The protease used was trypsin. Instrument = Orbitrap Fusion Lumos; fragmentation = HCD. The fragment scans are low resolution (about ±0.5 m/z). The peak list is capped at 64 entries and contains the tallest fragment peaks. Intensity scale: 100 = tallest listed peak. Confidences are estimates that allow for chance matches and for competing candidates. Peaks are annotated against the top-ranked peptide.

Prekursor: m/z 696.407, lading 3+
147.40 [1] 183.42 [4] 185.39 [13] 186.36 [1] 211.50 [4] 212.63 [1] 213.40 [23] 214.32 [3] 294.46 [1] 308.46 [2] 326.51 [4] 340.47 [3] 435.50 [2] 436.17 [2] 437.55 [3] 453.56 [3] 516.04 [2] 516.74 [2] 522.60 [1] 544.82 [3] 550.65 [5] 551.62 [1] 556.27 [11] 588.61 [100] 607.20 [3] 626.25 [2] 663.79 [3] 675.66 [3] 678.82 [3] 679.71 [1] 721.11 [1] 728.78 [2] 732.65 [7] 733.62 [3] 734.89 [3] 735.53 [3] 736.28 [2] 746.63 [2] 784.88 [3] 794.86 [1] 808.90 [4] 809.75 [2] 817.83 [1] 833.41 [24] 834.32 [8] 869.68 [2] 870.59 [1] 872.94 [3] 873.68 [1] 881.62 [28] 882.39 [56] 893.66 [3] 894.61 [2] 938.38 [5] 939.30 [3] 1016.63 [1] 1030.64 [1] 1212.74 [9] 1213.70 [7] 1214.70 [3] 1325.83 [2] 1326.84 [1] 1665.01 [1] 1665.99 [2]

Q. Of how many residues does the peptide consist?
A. 19 residues.

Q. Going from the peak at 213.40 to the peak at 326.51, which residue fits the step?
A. Gap 113.11: leucine or isoleucine (L/I), residue mass 113.08.

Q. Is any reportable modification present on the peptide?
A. No modification to report.

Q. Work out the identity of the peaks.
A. a2 185.39; b2 213.40; b3 326.51; y8++ 435.50; y11++ 607.20; y12++ 663.79; y6 675.66; b12++ 678.82; y7 732.65; y7 M+1 733.62; y14++ 784.88; y15++ 833.41; y8 869.68; y8 M+1 870.59; y16++ 881.62; y17++ 938.38; y11 1212.74; y11 M+1 1213.70

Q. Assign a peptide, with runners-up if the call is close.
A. LVLPPLELPVFHGPGNLFK
Match confidence: 0.99